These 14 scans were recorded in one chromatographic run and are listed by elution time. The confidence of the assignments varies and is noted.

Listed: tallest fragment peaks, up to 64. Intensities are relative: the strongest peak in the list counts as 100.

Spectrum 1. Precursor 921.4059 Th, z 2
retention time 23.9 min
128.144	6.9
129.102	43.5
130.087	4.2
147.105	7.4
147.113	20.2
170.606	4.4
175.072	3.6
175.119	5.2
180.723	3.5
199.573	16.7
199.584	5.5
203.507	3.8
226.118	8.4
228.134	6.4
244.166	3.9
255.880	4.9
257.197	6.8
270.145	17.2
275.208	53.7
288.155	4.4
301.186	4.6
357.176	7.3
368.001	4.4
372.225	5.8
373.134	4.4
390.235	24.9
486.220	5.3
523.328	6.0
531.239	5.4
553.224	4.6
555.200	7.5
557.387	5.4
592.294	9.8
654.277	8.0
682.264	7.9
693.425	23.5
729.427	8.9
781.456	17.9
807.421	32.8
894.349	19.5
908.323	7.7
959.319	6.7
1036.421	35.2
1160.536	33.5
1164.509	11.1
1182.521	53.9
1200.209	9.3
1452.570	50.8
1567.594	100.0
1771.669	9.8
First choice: SSLNEEPDEVQSDDKK with a sodium ion in place of a proton (+21.982 Da); the site is not settled (0.90)
Measured neutral mass: 1840.797 Da
Fragment matches:
- 129.102: y1-H2O
- 130.087: y1-NH3
- 147.113: y1
- 175.072: b2
- 228.134: LN internal
- 257.197: y2-H2O
- 270.145: b3-H2O
- 275.208: y2
- 288.155: b3
- 357.176: LNE internal
- 372.225: y3-H2O
- 390.235: y3
- 531.239: b5
- 592.294: y5
- 682.264: b6
- 894.349: b8
- 1160.536: y10
- 1452.570: b13
- 1567.594: b14

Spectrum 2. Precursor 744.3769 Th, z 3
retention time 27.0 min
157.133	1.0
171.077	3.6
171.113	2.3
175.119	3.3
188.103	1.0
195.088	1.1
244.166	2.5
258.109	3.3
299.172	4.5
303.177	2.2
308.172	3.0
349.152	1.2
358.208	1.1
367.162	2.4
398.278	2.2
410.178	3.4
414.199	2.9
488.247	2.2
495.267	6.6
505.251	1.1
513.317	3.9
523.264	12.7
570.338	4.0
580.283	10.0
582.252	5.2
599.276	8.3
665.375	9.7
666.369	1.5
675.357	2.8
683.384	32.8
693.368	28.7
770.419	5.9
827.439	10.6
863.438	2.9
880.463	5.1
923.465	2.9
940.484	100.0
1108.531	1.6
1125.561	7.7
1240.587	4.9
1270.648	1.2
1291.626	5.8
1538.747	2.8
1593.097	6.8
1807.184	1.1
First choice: GISGAHGIP[Oxidation]GKDGQP[Oxidation]GSP[Oxidation]GPIGAR (0.70)
Measured neutral mass: 2230.109 Da
Fragment matches:
- 171.077: P[Oxidation]G internal
- 171.113: b2
- 175.119: y1
- 195.088: HG internal
- 258.109: P[Oxidation]GS internal
- 299.172: P[Oxidation]GK internal
- 303.177: y3
- 308.172: HGI internal
- 414.199: P[Oxidation]GKD internal
- 495.267: a6
- 505.251: b6-H2O
- 513.317: y5
- 523.264: b6
- 570.338: y6
- 580.283: b7
- 599.276: P[Oxidation]GKDGQ internal
- 665.375: a8
- 675.357: b8-H2O
- 683.384: y7
- 693.368: b8
- 770.419: y8
- 827.439: y9
- 863.438: b10
- 923.465: y19^2+
- 940.484: y10
- 1108.531: y12-NH3
- 1125.561: y12
- 1240.587: y13
- 1291.626: b14
- 1538.747: y16

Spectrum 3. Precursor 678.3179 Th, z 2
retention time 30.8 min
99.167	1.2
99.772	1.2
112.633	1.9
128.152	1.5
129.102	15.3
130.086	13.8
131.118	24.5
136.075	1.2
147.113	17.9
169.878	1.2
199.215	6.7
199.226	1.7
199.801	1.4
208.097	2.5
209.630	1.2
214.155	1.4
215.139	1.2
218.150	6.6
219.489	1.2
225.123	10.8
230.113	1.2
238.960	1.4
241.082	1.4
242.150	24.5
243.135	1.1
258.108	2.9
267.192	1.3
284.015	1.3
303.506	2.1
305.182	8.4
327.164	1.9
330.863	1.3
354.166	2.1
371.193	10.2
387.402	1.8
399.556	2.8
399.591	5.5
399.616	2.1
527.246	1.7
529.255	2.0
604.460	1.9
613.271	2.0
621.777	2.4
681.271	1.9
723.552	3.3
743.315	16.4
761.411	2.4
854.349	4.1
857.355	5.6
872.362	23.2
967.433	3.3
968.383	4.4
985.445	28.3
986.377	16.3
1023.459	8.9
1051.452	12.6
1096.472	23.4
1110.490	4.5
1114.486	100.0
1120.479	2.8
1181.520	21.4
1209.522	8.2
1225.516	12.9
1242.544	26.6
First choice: IQELESEAESAK + a sodium ion in place of a proton (+21.982 Da) (site open) (0.90)
Measured neutral mass: 1354.621 Da
Fragment matches:
- 129.102: y1-H2O
- 130.086: y1-NH3
- 147.113: y1
- 214.155: a2
- 215.139: EL-CO internal
- 218.150: y2
- 225.123: b2-NH3
- 230.113: QE-CO internal
- 242.150: b2
- 243.135: EL internal
- 258.108: QE internal
- 305.182: y3
- 354.166: b3-NH3
- 371.193: b3
- 527.246: y5
- 613.271: y11-NH3^2+
- 621.777: y11^2+
- 743.315: y7
- 854.349: y8-H2O
- 872.362: y8
- 967.433: y9-H2O
- 985.445: y9
- 1023.459: a9
- 1051.452: b9
- 1096.472: y10-H2O
- 1114.486: y10
- 1120.479: b10-H2O
- 1209.522: b11
- 1225.516: y11-NH3
- 1242.544: y11

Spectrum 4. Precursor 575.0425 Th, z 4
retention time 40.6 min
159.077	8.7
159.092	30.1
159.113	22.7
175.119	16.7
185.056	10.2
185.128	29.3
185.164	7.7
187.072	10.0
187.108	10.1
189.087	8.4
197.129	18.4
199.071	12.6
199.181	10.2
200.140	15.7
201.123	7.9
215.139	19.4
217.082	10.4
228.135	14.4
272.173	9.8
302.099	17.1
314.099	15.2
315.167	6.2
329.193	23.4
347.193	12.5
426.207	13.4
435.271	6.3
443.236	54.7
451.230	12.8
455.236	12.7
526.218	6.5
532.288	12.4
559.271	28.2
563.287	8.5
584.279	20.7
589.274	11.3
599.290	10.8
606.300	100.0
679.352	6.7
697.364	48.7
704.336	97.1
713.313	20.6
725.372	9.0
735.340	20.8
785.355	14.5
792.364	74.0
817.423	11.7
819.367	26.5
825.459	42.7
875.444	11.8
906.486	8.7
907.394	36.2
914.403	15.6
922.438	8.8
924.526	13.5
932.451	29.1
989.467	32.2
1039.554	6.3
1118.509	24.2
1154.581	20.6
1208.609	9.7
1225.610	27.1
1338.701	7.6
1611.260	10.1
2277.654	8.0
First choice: ALDSEQSVQLADDVKLENGHK selected as M+1 (0.99)
Intensity explained: 23%
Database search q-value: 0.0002
Measured neutral mass: 2296.141 Da (M+1 peak)
Order not shown by the fragments: A1-L2, D3-Q9, N18-K21
Fragment matches:
- 185.128: b2
- 302.099: ADD internal
- 315.167: QSV internal
- 347.193: y9^3+
- 455.236: y4
- 584.279: y5
- 679.352: y6-H2O
- 697.364: y6
- 713.313: b7-H2O
- 725.372: y13-NH3^2+
- 825.459: y7
- 924.526: y8
- 1039.554: y9
- 1154.581: y10
- 1225.610: y11
- 1338.701: y12

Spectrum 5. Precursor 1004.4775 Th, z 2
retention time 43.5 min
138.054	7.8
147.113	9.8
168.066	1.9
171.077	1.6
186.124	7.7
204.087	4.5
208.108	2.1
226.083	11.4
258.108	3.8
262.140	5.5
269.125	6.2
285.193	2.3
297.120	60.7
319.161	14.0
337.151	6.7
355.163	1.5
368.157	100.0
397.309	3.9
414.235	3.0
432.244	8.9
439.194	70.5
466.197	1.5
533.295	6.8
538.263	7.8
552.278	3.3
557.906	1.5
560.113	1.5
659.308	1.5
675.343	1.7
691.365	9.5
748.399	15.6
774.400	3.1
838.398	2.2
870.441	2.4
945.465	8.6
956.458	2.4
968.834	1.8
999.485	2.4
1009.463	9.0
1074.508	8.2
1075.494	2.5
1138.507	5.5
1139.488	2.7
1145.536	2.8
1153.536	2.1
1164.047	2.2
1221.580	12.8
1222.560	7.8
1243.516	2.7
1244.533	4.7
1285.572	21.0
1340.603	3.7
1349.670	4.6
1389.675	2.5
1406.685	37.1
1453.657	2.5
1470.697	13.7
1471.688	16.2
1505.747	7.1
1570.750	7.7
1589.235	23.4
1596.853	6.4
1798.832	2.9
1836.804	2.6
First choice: AN[Ammonia-loss]GAAAVGKFEGNM[Oxidation]GTTLGDK (0.70)
Measured neutral mass: 2006.940 Da
Fragment matches:
- 147.113: y1
- 186.124: GK internal
- 226.083: b3
- 262.140: y2
- 269.125: a4
- 285.193: VGK internal
- 297.120: b4
- 319.161: y3
- 368.157: b5
- 414.235: y4-H2O
- 432.244: y4
- 439.194: b6
- 533.295: y5
- 538.263: b7
- 691.365: y7
- 774.400: y8-CH4SO
- 838.398: y8
- 870.441: b10
- 945.465: y10-CH4SO
- 999.485: b11
- 1009.463: y10
- 1074.508: y11-CH4SO
- 1138.507: y11
- 1153.536: b13-NH3
- 1221.580: y12-CH4SO
- 1285.572: y12
- 1349.670: y13-CH4SO
- 1406.685: y14-CH4SO
- 1453.657: y14-NH3
- 1470.697: y14
- 1471.688: y14 13C

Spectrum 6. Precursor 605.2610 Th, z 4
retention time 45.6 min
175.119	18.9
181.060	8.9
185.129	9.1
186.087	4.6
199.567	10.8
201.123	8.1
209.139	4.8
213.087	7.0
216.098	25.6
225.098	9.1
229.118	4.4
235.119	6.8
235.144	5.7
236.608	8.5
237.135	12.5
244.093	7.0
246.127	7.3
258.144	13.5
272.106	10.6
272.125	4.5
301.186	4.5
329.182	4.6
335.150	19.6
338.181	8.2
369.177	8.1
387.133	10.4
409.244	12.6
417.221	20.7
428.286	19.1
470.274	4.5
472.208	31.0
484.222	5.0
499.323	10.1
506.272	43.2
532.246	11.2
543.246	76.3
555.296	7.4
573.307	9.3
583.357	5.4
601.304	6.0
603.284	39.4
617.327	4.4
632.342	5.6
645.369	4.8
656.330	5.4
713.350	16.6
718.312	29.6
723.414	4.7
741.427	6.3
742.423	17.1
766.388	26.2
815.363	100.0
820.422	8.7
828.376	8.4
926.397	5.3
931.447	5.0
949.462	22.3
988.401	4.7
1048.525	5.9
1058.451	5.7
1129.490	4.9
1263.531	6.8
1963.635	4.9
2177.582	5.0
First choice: C[Pyro-carbamidomethyl]KDGTC[Carbamidomethyl]ILSHQFC[Carbamidomethyl]DGIAHC[Carbamidomethyl]R (0.70)
Measured neutral mass: 2417.015 Da
Fragment matches:
- 175.119: y1
- 236.608: y3^2+
- 272.106: b2
- 272.125: y4^2+
- 335.150: y2
- 338.181: LSH internal
- 387.133: b3
- 472.208: y3
- 543.246: y4
- 656.330: y5
- 713.350: y6
- 828.376: y7
- 988.401: y8
- 1129.490: y19-NH3^2+
- 1263.531: y10

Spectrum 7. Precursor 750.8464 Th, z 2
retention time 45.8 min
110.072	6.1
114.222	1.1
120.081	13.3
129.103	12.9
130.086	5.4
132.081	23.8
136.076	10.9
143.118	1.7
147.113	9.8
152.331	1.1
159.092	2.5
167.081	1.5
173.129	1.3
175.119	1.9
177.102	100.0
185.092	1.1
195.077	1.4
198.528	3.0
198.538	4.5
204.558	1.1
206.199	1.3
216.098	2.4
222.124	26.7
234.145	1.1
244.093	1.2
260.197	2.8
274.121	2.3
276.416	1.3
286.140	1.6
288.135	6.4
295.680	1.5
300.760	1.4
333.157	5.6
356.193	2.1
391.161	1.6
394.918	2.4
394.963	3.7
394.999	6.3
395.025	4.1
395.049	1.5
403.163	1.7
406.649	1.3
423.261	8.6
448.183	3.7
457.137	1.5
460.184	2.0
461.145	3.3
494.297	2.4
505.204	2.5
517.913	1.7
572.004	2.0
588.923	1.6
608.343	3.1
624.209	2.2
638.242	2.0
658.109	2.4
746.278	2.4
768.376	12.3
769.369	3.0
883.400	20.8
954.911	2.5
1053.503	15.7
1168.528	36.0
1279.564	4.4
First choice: [Carbamidomethyl]-FQDGIDC[Carbamidomethyl]GGAYIK (0.70)
Measured neutral mass: 1499.678 Da
Fragment matches:
- 120.081: F immonium
- 129.103: y1-H2O
- 130.086: y1-NH3
- 136.076: Y immonium
- 147.113: y1
- 177.102: a1
- 216.098: QD-CO internal
- 244.093: QD internal
- 260.197: y2
- 286.140: DGI internal
- 333.157: b2
- 423.261: y3
- 448.183: b3
- 494.297: y4
- 505.204: b4
- 608.343: y6
- 768.376: y7
- 883.400: y8
- 1053.503: y10
- 1168.528: y11
- 1279.564: y12-NH3

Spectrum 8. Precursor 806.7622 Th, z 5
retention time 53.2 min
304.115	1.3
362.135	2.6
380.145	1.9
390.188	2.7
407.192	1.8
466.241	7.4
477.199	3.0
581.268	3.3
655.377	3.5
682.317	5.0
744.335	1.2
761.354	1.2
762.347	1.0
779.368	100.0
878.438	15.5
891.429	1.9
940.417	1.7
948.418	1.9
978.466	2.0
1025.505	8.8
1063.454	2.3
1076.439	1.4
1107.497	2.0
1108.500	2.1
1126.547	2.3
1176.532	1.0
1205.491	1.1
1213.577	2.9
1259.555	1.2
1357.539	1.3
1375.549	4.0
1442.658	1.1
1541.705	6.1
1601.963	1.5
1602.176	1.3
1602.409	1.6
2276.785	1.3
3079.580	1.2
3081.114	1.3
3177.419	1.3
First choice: ESYISYPSYEIDNTPSQSSFGHLNHLN[Deamidated]HDEYQTR (0.55)
Measured neutral mass: 4028.775 Da
Fragment matches:
- 362.135: b3-H2O
- 380.145: b3
- 762.347: y12-NH3^2+
- 948.418: y7
- 1063.454: y8
- 1176.532: y9
- 1541.705: b27^2+

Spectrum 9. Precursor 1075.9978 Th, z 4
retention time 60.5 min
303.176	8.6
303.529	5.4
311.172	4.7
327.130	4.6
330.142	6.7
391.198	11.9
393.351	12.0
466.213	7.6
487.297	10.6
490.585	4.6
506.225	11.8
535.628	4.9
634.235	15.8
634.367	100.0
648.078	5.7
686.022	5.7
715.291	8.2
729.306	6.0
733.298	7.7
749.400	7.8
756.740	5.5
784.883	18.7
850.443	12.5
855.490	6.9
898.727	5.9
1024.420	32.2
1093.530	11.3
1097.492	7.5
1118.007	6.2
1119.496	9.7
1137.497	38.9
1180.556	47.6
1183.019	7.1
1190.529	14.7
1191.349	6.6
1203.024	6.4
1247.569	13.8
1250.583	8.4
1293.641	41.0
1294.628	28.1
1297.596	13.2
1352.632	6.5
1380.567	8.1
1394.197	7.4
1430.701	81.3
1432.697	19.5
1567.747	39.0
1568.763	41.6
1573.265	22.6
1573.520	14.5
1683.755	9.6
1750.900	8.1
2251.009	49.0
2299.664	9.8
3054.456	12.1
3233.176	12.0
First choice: YQVDSSTDQIINTNQTLEGFSYN[Deamidated]NHHLSNETDFAIQR (0.50); YQVDSSTDQIINTNQTLEGFSYNN[Deamidated]HHLSNETDFAIQR (0.40)
The peaks do not settle the modification site.
Measured neutral mass: 4299.962 Da
Fragment matches (first sequence):
- 303.176: y2
- 330.142: NTN internal
- 391.198: b3
- 487.297: y4
- 506.225: b4
- 634.367: y5
- 749.400: y6
- 850.443: y7
- 1024.420: b9
- 1093.530: y9
- 1097.492: y18^2+
- 1119.496: b10-H2O
- 1137.497: b10
- 1180.556: y10
- 1190.529: y20^2+
- 1250.583: b11
- 1293.641: y11
- 1297.596: y22^2+
- 1352.632: y23-H2O^2+
- 1430.701: y12
- 1567.747: y13
- 1568.763: y13 13C
- 2251.009: y19

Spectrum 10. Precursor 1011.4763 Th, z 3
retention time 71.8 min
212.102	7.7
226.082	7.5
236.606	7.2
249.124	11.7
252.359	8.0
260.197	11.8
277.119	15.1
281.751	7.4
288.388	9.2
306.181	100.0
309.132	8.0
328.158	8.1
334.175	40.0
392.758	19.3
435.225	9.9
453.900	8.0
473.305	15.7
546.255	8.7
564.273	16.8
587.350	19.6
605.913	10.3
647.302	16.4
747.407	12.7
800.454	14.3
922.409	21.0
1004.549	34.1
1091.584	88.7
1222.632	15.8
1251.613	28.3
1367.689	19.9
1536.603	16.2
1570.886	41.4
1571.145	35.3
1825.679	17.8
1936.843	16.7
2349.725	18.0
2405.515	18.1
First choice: [Carbamidomethyl]-YLTETQETGQNDDIFESGFNVNNVLK (0.40)
Measured neutral mass: 3031.407 Da
Fragment matches:
- 249.124: FE-CO internal
- 260.197: y2
- 277.119: FE internal
- 306.181: a2
- 328.158: NVN internal
- 334.175: b2
- 435.225: b3
- 473.305: y4
- 546.255: b4-H2O
- 564.273: b4
- 587.350: y5
- 647.302: b5-H2O
- 800.454: y7
- 922.409: b7
- 1004.549: y9
- 1091.584: y10
- 1367.689: y12

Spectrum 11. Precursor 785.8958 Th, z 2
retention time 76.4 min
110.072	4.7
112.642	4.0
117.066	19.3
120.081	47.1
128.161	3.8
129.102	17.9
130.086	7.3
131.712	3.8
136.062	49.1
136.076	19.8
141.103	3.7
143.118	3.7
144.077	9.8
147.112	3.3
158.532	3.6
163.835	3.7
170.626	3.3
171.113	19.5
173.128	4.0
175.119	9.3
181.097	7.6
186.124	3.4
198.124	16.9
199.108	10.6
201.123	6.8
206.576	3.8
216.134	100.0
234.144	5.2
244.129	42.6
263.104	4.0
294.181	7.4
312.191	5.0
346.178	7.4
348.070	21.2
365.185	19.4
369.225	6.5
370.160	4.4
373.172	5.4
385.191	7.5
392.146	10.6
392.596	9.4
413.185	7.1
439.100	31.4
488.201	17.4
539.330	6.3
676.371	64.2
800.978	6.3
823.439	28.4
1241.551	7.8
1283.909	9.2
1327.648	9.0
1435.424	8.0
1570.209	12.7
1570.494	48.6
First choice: [Carbamidomethyl]-SVEDFLFPTIMSK (0.70)
Measured neutral mass: 1569.777 Da
Fragment matches:
- 117.066: a1
- 120.081: F immonium
- 129.102: y1-H2O
- 130.086: y1-NH3
- 147.112: y1
- 171.113: PT-CO internal
- 181.097: PT-H2O internal
- 199.108: PT internal
- 216.134: a2
- 234.144: y2
- 244.129: b2
- 263.104: DF internal
- 294.181: PTI-H2O internal
- 312.191: PTI internal
- 346.178: FPT internal
- 365.185: y3
- 373.172: b3
- 392.146: EDF internal
- 488.201: b4
- 676.371: y6
- 823.439: y7
- 1327.648: y11

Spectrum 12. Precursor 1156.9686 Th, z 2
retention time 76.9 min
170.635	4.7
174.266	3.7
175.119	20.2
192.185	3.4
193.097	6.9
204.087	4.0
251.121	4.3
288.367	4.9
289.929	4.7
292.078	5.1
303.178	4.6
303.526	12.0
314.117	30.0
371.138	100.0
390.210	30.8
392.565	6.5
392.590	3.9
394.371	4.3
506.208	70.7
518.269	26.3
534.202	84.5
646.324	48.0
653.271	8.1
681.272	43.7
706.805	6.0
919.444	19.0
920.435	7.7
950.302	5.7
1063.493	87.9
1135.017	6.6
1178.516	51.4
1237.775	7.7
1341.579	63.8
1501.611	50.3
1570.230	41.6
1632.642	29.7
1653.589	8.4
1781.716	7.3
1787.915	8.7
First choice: C[Pyro-carbamidomethyl]GLGYFMC[Carbamidomethyl]YDGSC[Carbamidomethyl]IQQSQR (0.70)
Measured neutral mass: 2311.923 Da
Fragment matches:
- 175.119: y1
- 292.078: MC[Carbamidomethyl] internal
- 303.178: y2
- 314.117: b3
- 371.138: b4
- 390.210: y3
- 506.208: a5
- 518.269: y4
- 534.202: b5
- 646.324: y5
- 653.271: a6
- 681.272: b6
- 919.444: y7
- 1063.493: y9
- 1178.516: y10
- 1341.579: y11
- 1501.611: y12
- 1632.642: y13

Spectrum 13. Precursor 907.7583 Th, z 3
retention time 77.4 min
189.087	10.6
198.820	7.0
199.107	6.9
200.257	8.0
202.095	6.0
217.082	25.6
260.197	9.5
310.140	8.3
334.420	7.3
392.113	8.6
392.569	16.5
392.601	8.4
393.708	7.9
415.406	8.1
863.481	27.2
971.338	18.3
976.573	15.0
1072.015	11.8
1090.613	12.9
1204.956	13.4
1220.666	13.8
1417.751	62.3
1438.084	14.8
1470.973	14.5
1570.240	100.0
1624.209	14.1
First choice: SEEYDEM[Oxidation]AYAVPTENIDIDLFLK (0.90)
Intensity explained: 42%
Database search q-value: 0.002
Measured neutral mass: 2720.253 Da
Cleavage: one end was not made by the enzyme
Order not shown by the fragments: S1-E2, E3-A8, Y9-V11, P12-E14, D17-F21, L22-K23
Fragment matches:
- 189.087: a2
- 217.082: b2
- 260.197: y2
- 392.113: DEM[Oxidation] internal
- 863.481: y7
- 971.338: b8
- 976.573: y8
- 1090.613: y9
- 1417.751: y12

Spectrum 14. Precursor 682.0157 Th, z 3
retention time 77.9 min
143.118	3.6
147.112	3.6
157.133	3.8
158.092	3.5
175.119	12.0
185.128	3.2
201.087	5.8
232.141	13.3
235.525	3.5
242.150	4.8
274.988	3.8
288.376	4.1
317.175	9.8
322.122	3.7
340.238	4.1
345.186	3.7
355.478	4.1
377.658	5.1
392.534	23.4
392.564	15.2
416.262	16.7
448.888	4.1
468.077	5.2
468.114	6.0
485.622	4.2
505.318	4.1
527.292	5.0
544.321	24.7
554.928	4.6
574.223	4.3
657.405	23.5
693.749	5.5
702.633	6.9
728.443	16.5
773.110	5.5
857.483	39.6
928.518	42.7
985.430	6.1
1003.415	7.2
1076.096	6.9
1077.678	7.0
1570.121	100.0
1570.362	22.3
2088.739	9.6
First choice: N[Deamidated]GNELTSGTQLAEALQAIGR (0.75); NGN[Deamidated]ELTSGTQLAEALQAIGR (0.10)
Measured neutral mass: 2043.025 Da
Fragment matches (first sequence):
- 157.133: LA-CO internal
- 158.092: y1-NH3
- 175.119: y1
- 185.128: LA internal
- 201.087: AE internal
- 232.141: y2
- 242.150: QL internal
- 416.262: y4
- 527.292: y5-NH3
- 544.321: y5
- 657.405: y6
- 728.443: y7
- 857.483: y8
- 928.518: y9
- 985.430: b10-H2O

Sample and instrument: Species of origin: Schistosoma mansoni. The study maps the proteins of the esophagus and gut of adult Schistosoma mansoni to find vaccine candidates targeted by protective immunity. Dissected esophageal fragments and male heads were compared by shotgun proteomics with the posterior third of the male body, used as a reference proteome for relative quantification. Recorded for this sample: material: esophageal fragment; time: adult, 45 days after mouse infection. Cleaved with trypsin.